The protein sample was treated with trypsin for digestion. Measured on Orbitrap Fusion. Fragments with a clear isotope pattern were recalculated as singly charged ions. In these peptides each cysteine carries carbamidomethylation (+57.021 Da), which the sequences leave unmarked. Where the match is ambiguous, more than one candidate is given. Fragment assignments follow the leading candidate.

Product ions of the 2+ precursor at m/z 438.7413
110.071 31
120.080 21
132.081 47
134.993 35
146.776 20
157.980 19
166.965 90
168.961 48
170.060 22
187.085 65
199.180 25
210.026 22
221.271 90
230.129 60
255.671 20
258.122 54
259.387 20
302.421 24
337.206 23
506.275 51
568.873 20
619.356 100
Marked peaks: 230.129 -> a2 | 258.122 -> b2 | 506.275 -> y4 | 619.356 -> y5
Best hit: AWLSMLR [90%]
Mass error: -0.8 ppm | Share of listed intensity explained: 29% | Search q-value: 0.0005 | Neutral mass: 875.468 Da | Order not fixed by the main ion series: A1-W2, S4-R7